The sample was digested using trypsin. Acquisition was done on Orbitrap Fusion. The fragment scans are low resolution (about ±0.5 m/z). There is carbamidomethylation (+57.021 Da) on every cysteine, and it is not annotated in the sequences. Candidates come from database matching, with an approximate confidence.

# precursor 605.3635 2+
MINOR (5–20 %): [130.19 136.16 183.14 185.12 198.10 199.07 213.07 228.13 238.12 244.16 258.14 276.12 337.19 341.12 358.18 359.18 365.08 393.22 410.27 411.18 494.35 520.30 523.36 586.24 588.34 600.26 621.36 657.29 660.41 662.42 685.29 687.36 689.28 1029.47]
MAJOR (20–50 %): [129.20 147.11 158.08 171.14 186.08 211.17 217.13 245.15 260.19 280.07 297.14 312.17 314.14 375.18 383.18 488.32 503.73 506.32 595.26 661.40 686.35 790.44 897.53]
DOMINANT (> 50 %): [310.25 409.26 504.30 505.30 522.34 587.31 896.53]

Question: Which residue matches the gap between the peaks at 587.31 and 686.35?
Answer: Here the gap is 99.04, a match for valine (V) with its residue mass of 99.07.

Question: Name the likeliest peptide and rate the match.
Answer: NAQPLVVIVEK (secure)

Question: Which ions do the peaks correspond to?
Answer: y1 147.11, y2 276.12, y3 375.18, y4 488.32, y5 587.31, y6 686.35, y8 896.53, b2 186.08, b3 314.14, b4 411.18, y2-H2O 258.14, y3-NH3 358.18, b3-NH3 297.14, b4-H2O 393.22, a2 158.08, a4 383.18, y5+i 588.34, y6+i 687.36, y8+i 897.53

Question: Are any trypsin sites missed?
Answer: It has none.